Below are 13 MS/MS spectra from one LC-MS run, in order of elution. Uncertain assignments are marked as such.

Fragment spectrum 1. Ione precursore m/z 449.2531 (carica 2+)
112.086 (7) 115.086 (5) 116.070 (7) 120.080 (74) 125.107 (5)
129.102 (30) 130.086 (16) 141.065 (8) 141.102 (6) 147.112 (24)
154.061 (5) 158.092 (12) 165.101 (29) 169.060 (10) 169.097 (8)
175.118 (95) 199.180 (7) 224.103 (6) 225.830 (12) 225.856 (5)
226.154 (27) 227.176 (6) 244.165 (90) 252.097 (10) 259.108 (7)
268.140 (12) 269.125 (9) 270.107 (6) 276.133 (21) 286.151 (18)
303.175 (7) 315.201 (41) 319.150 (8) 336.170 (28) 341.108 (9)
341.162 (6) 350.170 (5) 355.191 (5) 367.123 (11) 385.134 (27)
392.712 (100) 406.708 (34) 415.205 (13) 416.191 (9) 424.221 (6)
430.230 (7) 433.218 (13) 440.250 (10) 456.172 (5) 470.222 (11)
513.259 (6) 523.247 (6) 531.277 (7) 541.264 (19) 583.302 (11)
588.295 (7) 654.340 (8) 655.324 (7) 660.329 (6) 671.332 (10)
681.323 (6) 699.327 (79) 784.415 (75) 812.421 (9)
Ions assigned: y1 +K = 147.112, y2 +P = 244.165, y3 +A = 315.201, y4 +D = 430.230, y5 +T = 531.277, y6 +G = 588.295, y7 +T[Dehydrated] = 671.332, y7++ = 336.170, y8 +L = 784.415, y8++ = 392.712, b2 +IL = 227.176, b6 = 583.302, b7 +A = 654.340, y1-H2O = 129.102, y1-NH3 = 130.086, y2-H2O = 226.154, y5-H2O = 513.259, a2 = 199.180, parent-H2O++ = 440.250
Leading candidate: ILT[Dehydrated]GTDAPK (confidence 85%); alternatively another sequence or form (confidence 15%)
Error: -5.7 ppm; Share of listed intensity explained: 43%; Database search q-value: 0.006; Source protein: SWI/SNF-related matrix-associated actin-dependent regulator of chromatin subfamily A member 4 (SMARCA4, P51532); Protein's organism: Homo sapiens; Stretches of unproven order: none

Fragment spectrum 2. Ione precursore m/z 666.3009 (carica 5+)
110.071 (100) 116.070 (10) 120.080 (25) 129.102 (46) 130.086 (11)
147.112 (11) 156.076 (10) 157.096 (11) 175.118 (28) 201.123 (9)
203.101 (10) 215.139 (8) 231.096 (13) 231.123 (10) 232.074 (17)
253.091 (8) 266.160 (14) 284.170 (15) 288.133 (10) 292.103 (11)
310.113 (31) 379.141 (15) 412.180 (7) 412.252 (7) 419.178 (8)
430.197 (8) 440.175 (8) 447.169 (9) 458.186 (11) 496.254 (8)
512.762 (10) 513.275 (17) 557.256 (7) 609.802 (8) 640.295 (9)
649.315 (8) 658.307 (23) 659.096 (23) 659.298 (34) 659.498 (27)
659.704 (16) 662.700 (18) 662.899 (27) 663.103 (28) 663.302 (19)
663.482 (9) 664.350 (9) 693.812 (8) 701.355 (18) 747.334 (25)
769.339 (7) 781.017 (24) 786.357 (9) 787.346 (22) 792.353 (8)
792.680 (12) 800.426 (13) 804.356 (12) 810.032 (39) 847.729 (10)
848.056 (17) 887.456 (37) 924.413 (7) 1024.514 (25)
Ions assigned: y1 +K = 147.112, y2 +H = 284.170, y5 +HDK = 664.350, y20+++ = 747.334, y21+++ +T = 781.017, y22+++ +S = 810.032, y23+++ +L = 847.729, y25+++ +TE = 924.413, b2 +VG = 157.096, b5 +GN[Deamidated]E = 458.186, b6 +V = 557.256, b7 +T = 658.307, b8 +E = 787.346, y1-NH3 = 130.086, y2-H2O = 266.160, b5-H2O = 440.175, b7-H2O = 640.295, b8-H2O = 769.339, a2 = 129.102, parent-H2O^5 = 662.700, parent-NH3^5 = 662.899, internal-VT = 201.123, internal-TE-CO = 203.101, internal-TE = 231.096, internal-HD = 253.091, internal-GHD = 310.113, immonium H = 110.071, immonium F = 120.080, parent-NH3^5 13C = 663.103, parent-NH3^5 13C2 = 663.302, y23+++ 13C = 848.056
Leading candidate: VGGN[Deamidated]EVTELSTGSSGHDSSLFEDKNDHDKHK (confidence 85%); alternatively another sequence or form (confidence 15%)
Error: -7.3 ppm; Share of listed intensity explained: 57%; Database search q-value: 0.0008; Source protein: Bromodomain-containing protein 7 (BRD7, Q9NPI1); Protein's organism: Homo sapiens; Stretches of unproven order: V1-G2, G3-E5, G12-D26, H27-K29

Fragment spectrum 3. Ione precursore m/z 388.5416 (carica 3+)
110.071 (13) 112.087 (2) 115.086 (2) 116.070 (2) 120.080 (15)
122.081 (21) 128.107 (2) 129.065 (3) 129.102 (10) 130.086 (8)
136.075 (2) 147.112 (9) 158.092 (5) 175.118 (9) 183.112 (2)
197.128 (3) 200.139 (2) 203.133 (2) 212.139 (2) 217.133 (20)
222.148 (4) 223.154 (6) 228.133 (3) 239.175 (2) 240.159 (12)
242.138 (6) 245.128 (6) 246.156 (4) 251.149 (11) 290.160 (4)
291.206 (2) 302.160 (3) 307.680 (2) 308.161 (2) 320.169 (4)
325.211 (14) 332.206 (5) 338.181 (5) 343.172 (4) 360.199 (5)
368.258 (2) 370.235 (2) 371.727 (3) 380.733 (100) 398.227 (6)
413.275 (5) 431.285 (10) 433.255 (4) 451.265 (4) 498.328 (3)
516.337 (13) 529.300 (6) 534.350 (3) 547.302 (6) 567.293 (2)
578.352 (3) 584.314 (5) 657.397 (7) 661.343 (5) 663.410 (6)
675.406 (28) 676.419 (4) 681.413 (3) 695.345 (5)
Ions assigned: y1 +R = 175.118, y2 +A = 246.156, y3 +N = 360.199, y5 +Q[Ammonia-loss]L = 584.314, b2 +HL = 251.149, b3 +S = 338.181, b4 +I = 451.265, y1-NH3 = 158.092, y3-NH3 = 343.172, y5-NH3 = 567.293, y6-H2O = 695.345, b3-H2O = 320.169, b4-H2O = 433.255, b4-H2O++ = 217.133, a2 = 223.154, immonium H = 110.071, immonium R-NH3 = 112.087
Leading candidate: HLSIEQ[Ammonia-loss]LNAR (confidence 60%); alternatively HLSIEQLN[Ammonia-loss]AR (confidence 5%); alternatively another sequence or form (confidence 35%)
The fragments leave the site open.

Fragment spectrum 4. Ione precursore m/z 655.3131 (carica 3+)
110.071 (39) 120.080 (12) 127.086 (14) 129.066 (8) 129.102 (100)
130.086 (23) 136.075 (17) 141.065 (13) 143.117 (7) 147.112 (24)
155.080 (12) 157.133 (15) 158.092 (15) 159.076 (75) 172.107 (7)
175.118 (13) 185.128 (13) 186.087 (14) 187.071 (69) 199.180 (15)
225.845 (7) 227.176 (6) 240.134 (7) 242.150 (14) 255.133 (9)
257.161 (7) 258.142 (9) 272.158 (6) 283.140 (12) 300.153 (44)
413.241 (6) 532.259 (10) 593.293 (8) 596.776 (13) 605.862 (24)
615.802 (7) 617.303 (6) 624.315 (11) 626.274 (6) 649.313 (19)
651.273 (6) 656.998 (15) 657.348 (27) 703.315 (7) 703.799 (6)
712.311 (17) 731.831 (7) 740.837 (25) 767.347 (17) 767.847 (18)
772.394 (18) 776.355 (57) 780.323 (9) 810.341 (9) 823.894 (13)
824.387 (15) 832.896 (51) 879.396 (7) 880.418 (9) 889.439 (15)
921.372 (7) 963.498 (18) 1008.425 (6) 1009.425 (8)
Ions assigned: y1 +K = 147.112, y8 = 772.394, y14++ = 740.837, y15++ +A = 776.355, y16++ +L = 832.896, y17++ +L = 889.439, y17+++ = 593.293, b2 +DA = 187.071, b3 +L = 300.153, b4 +L = 413.241, b11++ = 596.776, y1-H2O = 129.102, y1-NH3 = 130.086, y2-H2O = 257.161, y2-NH3 = 258.142, y9-H2O = 921.372, y13-H2O++ = 703.315, y14-H2O++ = 731.831, y15-H2O++ = 767.347, y15-NH3++ = 767.847, y16-H2O++ = 823.894, y16-NH3++ = 824.387, a2 = 159.076, a3 = 272.158, parent-H2O+++ = 649.313, internal-PG-CO = 127.086, internal-AG = 129.066, internal-PG = 155.080, internal-AL-CO = 157.133, internal-GQ-CO = 158.092, internal-AL = 185.128, internal-GQ = 186.087, internal-LL-CO = 199.180, internal-LL = 227.176, internal-LAG = 242.150, internal-PGQ = 283.140
Leading candidate: DALLAGLKQDEPGQAGSQK with a calcium ion in place of two protons (+37.947 Da); the site is not settled (confidence 40%); alternatively another sequence or form (confidence 60%)

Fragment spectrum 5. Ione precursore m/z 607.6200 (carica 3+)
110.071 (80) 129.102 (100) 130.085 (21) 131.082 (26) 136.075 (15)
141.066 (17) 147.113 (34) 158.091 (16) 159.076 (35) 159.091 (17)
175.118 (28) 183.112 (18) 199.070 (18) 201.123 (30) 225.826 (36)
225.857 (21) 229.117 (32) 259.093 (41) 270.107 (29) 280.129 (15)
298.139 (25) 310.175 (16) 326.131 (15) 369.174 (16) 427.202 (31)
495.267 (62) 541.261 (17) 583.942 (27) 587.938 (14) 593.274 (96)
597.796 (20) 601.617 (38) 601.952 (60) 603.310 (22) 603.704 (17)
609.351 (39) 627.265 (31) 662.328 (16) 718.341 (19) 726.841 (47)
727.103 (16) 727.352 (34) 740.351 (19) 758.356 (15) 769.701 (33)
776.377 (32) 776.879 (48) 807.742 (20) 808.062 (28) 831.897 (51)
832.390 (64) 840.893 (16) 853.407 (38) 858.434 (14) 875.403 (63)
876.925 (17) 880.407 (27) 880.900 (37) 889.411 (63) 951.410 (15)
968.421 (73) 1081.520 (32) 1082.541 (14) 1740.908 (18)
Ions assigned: y1 +K = 147.113, y2 +Y = 310.175, y7 = 853.407, y7++ = 427.202, y8 +D = 968.421, y9 +L = 1081.520, y9++ = 541.261, y10++ +I = 597.796, y11++ +E = 662.328, y12++ +E = 726.841, y13++ +V = 776.377, y14++ +E[Dehydrated] = 831.897, y15++ +S = 875.403, y15+++ = 583.942, b2 +AS = 159.076, b3 +E[Dehydrated] = 270.107, b4 +V = 369.174, b6 +EE = 627.265, b7 +I = 740.351, y1-H2O = 129.102, y1-NH3 = 130.085, y8-NH3 = 951.410, y12-NH3++ = 718.341, b2-H2O = 141.066, a2 = 131.082, parent-H2O+++ = 601.617, parent-NH3+++ = 601.952, internal-SE[Dehydrated]V-H2O = 280.129, internal-SE[Dehydrated]V = 298.139, immonium Y = 136.075, y13++ 13C = 776.879
Leading candidate: ASE[Dehydrated]VEEILDGNDEKYK (confidence 85%); alternatively another sequence or form (confidence 15%)
Error: -5.2 ppm; Share of listed intensity explained: 50%; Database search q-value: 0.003; Source protein: SWI/SNF-related matrix-associated actin-dependent regulator of chromatin subfamily B member 1 (SMARCB1, Q12824); Protein's organism: Homo sapiens; Stretches of unproven order: G10-K14

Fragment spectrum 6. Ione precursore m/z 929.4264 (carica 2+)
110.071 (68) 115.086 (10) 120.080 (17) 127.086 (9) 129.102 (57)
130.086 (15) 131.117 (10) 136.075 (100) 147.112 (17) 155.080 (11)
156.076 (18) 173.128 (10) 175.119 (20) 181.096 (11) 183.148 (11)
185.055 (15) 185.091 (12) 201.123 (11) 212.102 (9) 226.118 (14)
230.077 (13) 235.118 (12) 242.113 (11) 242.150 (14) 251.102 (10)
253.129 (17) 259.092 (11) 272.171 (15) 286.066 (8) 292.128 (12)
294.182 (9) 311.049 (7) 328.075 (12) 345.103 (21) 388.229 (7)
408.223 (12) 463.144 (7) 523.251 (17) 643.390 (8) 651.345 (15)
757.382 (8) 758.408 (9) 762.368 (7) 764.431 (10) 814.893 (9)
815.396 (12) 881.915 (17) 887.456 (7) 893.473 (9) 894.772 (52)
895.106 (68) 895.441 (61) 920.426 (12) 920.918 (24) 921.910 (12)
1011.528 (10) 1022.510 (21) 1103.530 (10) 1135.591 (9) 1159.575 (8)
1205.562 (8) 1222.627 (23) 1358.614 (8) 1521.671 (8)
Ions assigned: y1 +K = 147.112, y2 +F = 294.182, y3 +N = 408.223, y4 +D = 523.251, y5 +K = 651.345, y6 +L = 764.431, y7 +E = 893.473, y8 +E = 1022.510, y9 +I = 1135.591, y10 +S = 1222.627, y12++ +YQ = 757.382, y13++ +D = 814.893, b2 +NN[Deamidated] = 230.077, b3 +D = 345.103, y1-H2O = 129.102, y1-NH3 = 130.086, b3-NH3 = 328.075, parent-H2O++ = 920.426, parent-NH3++ = 920.918, immonium F = 120.080, immonium Y = 136.075, y13++ 13C = 815.396
Leading candidate: NN[Deamidated]DYQSIEELKDNFK (confidence 50%); alternatively N[Deamidated]NDYQSIEELKDNFK (confidence 45%)
The fragments leave the site open.
Source protein: Bromodomain-containing protein 7 (BRD7, Q9NPI1); Protein's organism: Homo sapiens

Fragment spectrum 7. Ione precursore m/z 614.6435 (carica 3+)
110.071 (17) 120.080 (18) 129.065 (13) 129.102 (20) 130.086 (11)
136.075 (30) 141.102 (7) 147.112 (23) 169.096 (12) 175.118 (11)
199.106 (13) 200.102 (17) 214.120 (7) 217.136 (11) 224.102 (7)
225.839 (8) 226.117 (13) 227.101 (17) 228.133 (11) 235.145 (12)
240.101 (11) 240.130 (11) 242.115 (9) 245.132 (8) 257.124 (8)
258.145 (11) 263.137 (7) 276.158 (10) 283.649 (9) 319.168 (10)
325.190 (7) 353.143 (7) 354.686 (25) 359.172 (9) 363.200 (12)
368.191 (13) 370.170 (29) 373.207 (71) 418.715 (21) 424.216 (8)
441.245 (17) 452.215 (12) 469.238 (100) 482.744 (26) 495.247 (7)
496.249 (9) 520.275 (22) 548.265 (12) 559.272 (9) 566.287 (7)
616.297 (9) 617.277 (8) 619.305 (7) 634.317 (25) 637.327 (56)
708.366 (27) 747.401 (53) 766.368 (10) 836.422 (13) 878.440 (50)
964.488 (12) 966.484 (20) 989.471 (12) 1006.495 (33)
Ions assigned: y1 +K = 147.112, y2 +E = 276.158, y3 +P = 373.207, y4 +F = 520.275, y5 +N = 634.317, y6 +L = 747.401, y7 +M = 878.440, y8 +Q = 1006.495, b2 +[Carbamidomethyl]-SP = 242.115, b3 +Q = 370.170, b4 +V = 469.238, b5 +P = 566.287, b6 +A = 637.327, b7 +A = 708.366, b8 +Q = 836.422, b9 +Q = 964.488, y1-H2O = 129.102, y1-NH3 = 130.086, y2-H2O = 258.145, y8-NH3 = 989.471, y9-NH3++ = 559.272, b2-H2O = 224.102, b3-NH3 = 353.143, b4-NH3 = 452.215, a2 = 214.120, a4 = 441.245, internal-PA-CO = 141.102, internal-PA = 169.096, internal-PE-CO = 199.106, internal-AQ = 200.102, internal-ML-CO = 217.136, internal-PQ = 226.117, internal-PE = 227.101, internal-QV = 228.133, internal-ML = 245.132, internal-QQ = 257.124, internal-MLN = 359.172, internal-PAAQ = 368.191, internal-PAAQQ = 496.249, immonium F = 120.080
Leading candidate: [Carbamidomethyl]-SPQVPAAQQMLNFPEK (confidence 75%); alternatively another sequence or form (confidence 25%)

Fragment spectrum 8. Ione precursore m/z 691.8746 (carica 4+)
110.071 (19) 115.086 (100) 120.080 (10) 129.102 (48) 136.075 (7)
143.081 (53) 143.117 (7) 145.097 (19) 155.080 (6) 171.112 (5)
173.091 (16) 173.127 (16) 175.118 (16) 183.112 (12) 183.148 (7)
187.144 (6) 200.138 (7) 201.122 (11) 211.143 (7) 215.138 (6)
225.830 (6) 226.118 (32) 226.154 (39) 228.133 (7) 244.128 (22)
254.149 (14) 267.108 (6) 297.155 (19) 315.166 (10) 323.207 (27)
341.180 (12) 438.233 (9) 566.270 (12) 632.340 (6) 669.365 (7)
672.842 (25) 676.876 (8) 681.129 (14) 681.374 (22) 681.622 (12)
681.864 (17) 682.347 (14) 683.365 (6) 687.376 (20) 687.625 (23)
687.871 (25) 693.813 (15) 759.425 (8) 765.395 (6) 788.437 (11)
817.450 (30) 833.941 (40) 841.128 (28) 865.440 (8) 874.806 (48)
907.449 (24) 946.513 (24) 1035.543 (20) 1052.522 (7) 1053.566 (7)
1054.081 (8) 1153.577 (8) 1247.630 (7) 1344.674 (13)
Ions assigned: y1 +R = 175.118, y4 +PYM = 566.270, y7 +PLM = 907.449, y8 +K = 1035.543, y10 +PD = 1247.630, y11 +P = 1344.674, y11++ = 672.842, y14++ +PPK = 833.941, y16++ +PK = 946.513, y21+++ = 788.437, y22+++ +S = 817.450, y23+++ +A = 841.128, y24+++ +T = 874.806, b1 +[Carbamyl]-V = 143.081, b2 +T = 244.128, b3 +A = 315.166, b2-H2O = 226.118, b3-H2O = 297.155, a1 = 115.086, parent-H2O++++ = 687.376, parent-NH3++++ = 687.625, internal-GI-CO = 143.117, internal-TA-CO = 145.097, internal-TA-H2O = 155.080, internal-GI = 171.112, internal-TA = 173.091, internal-IP-CO = 183.148, internal-IT-CO = 187.144, internal-IP = 211.143, internal-IT = 215.138, internal-PK = 226.154, internal-PKP = 323.207, internal-PDK = 341.180, internal-KPPD = 438.233, internal-PPKPPD = 632.340, immonium Y = 136.075, parent-NH3++++ 13C = 687.871
Leading candidate: [Carbamyl]-VTASSGITIPKPPKPPDKPLMPYMR (confidence 70%); alternatively another sequence or form (confidence 30%)

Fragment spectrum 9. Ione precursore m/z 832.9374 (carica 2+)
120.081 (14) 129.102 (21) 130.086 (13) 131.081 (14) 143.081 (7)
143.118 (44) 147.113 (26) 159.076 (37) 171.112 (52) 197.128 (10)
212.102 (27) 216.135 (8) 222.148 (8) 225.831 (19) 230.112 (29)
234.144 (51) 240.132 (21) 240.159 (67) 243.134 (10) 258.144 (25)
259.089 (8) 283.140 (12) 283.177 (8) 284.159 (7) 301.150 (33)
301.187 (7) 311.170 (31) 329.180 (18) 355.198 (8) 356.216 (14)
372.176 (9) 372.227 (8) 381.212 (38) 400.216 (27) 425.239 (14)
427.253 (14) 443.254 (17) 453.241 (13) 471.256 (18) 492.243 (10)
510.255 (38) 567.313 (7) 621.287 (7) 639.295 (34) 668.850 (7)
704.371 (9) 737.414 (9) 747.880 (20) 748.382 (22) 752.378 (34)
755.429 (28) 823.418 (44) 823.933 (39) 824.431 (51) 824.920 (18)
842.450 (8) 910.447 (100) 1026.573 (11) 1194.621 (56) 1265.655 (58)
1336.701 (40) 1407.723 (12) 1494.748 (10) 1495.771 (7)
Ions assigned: y1 +K = 147.113, y11 = 1194.621, y12 +A = 1265.655, y13 +A = 1336.701, y13++ = 668.850, y14 +A = 1407.723, y14++ = 704.371, b2 +GT = 159.076, b3 +V = 258.144, b4 +A = 329.180, b5 +A = 400.216, b6 +A = 471.256, y1-H2O = 129.102, y1-NH3 = 130.086, b3-H2O = 240.132, b4-H2O = 311.170, b6-H2O = 453.241, a2 = 131.081, a4 = 301.187, parent-H2O++ = 823.933, parent-NH3++ = 824.431
Leading candidate: GTVAAAAGLHPGQ[Deamidated]C[Carbamidomethyl]IIK (confidence 75%); alternatively another sequence or form (confidence 25%)

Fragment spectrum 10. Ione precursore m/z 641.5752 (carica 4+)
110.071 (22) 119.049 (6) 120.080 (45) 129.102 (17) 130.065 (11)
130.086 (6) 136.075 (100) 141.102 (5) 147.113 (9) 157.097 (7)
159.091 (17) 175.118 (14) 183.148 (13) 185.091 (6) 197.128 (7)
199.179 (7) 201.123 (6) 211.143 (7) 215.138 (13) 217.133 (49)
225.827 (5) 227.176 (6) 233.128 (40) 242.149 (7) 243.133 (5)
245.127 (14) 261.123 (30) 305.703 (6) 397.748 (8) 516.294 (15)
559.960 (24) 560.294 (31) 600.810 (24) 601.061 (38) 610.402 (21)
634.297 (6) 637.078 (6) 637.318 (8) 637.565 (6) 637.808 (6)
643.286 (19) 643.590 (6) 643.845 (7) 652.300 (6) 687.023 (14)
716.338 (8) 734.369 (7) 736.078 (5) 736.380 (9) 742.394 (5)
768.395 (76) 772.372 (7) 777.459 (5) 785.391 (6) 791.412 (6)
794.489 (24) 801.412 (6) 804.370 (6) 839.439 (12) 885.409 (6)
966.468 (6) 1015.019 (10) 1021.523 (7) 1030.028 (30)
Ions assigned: no ion series assigned
Leading candidate: not identified

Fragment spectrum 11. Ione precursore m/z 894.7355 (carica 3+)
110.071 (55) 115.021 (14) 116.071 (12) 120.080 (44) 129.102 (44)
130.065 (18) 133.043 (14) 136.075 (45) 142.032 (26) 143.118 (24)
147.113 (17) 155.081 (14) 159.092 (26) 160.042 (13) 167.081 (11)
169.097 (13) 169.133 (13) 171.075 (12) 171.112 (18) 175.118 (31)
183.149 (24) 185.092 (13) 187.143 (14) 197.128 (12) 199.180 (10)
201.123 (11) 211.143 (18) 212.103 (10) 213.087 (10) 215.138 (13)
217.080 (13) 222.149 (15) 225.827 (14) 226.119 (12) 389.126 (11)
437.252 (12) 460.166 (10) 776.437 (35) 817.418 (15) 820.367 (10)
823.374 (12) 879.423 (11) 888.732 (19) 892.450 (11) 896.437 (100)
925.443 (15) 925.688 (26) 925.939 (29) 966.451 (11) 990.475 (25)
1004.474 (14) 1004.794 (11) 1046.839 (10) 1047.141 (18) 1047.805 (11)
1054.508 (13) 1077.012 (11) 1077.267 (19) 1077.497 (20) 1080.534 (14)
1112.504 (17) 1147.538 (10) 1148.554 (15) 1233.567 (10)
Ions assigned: y1 +K = 147.113, y9 = 1080.534, y14++ = 817.418, y16++ +WC[Carbamidomethyl] = 990.475, y17++ +Q = 1054.508, y19++ +AD = 1147.538, y21++ +GD = 1233.567, b2 +N[Deamidated]T = 217.080, b4 +GD = 389.126, b5 +A = 460.166, y1-H2O = 129.102, parent-H2O+++ = 888.732, immonium C(cam) = 133.043, immonium W = 159.092
Leading candidate: N[Deamidated]TGDADQWC[Carbamidomethyl]PLLETLTDAEM[Oxidation]EKK (confidence 70%); alternatively another sequence or form (confidence 30%)

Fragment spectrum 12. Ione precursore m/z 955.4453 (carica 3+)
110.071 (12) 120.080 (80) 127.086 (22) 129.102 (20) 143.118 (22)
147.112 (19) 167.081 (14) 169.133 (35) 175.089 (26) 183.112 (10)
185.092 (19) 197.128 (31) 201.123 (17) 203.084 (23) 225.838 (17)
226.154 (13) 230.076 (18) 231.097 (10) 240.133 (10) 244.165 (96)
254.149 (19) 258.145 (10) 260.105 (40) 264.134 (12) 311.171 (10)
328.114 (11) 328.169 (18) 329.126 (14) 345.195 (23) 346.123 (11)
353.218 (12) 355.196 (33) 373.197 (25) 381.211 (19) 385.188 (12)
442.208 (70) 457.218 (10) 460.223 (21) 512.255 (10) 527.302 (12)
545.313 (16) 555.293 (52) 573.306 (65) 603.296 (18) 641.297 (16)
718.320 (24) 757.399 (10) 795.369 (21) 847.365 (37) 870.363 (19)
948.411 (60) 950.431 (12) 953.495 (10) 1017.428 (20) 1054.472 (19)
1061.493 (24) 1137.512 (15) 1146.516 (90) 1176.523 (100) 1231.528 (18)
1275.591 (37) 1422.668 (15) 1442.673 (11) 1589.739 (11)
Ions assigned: y1 +K = 147.112, y2 +P = 244.165, y5 +TEE = 603.296, y6 +D = 718.320, y7 +E = 847.365, y8 +T = 948.411, y9 +L = 1061.493, y10 +D = 1176.523, y11 +V = 1275.591, y12 +F = 1422.668, y18++ = 1054.472, y20++ +PS = 1146.516, b2 +AM = 203.084, b3 +G = 260.105, b4 +I = 373.197, b5 +S = 460.223, b6 +I = 573.306, b8 +PS = 757.399, b10 +PV = 953.495, b14 = 1442.673, b15 +F = 1589.739, y1-H2O = 129.102, y2-H2O = 226.154, y3-H2O = 355.196, y20-H2O++ = 1137.512, b5-H2O = 442.208, b6-H2O = 555.293, a2 = 175.089, a4 = 345.195, a6 = 545.313, internal-PS-H2O = 167.081, internal-PV-CO = 169.133, internal-IS-H2O = 183.112, internal-PS = 185.092, internal-PV = 197.128, internal-IS = 201.123, internal-N[Deamidated]N = 230.076, internal-TE = 231.097, internal-GIS-H2O = 240.133, internal-GIS = 258.145, internal-TED-H2O = 328.114, internal-PVM = 328.169, internal-TED = 346.123, internal-PSPV = 381.211, internal-PSPVM = 512.255, internal-PSPVME = 641.297, immonium F = 120.080
Leading candidate: AMGISIPSPVMEN[Deamidated]NFVDLTEDTEEPK (confidence 55%); alternatively AMGISIPSPVMENN[Deamidated]FVDLTEDTEEPK (confidence 40%)
The fragments leave the site open.
Source protein: Bromodomain-containing protein 7 (BRD7, Q9NPI1); Protein's organism: Homo sapiens

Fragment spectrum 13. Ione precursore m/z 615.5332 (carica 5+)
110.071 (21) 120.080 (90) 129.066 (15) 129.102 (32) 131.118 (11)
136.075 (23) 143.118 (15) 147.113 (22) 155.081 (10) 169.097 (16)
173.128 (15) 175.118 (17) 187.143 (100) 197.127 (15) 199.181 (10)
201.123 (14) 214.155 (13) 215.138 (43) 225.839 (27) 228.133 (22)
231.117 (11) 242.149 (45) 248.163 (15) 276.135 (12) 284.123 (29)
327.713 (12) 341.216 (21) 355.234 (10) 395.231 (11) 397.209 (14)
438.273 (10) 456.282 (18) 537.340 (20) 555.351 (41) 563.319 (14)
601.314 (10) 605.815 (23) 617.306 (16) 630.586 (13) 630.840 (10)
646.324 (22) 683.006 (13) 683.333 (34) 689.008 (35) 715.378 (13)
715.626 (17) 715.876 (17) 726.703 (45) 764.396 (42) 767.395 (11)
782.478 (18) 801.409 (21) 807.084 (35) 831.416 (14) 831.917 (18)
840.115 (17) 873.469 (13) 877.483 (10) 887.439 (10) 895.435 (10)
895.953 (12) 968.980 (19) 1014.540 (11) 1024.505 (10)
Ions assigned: y1 +K = 147.113, y2 +T = 248.163, y3 +F = 395.231, y5 +PA = 563.319, y8 +VTN = 877.483, y9 +H = 1014.540, y15++ = 831.416, y16++ +Q = 895.435, y17++ +F = 968.980, y17+++ = 646.324, y18+++ +Q = 689.008, y19+++ +L = 726.703, y20+++ +L = 764.396, y21+++ +Q = 807.084, y22+++ +V = 840.115, b2 +TL = 215.138, b5 +AGL = 456.282, b6 +V = 555.351, b8 +VQ = 782.478, y1-H2O = 129.102, y18-NH3++ = 1024.505, b2-H2O = 197.127, b5-H2O = 438.273, b6-H2O = 537.340, a2 = 187.143, internal-AG = 129.066, internal-PA = 169.097, internal-VT-CO = 173.128, internal-VT = 201.123, internal-QL-CO = 214.155, internal-VQ = 228.133, internal-QL = 242.149, internal-QF = 276.135, internal-VQL = 341.216, internal-QLL = 355.234, immonium H = 110.071, immonium F = 120.080, y15++ 13C = 831.917
Leading candidate: TLAGLVVQLLQFQEDAFGKHVTNPAFTK via the M+1 peak (confidence 98%)
Share of listed intensity explained: 70%; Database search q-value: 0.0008; Source protein: SWI/SNF complex subunit SMARCC1 (SMARCC1, Q92922); Protein's organism: Homo sapiens; Stretches of unproven order: T1-L2, A3-L5, E14-K19, V21-N23, P24-A25

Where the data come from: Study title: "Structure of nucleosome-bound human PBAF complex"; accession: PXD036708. This one is from Homo sapiens. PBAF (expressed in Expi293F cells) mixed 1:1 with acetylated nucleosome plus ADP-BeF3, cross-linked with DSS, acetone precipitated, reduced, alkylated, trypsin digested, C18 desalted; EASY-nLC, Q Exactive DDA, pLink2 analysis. The protease used was trypsin. The spectra come from Q Exactive, and fragmentation was by HCD.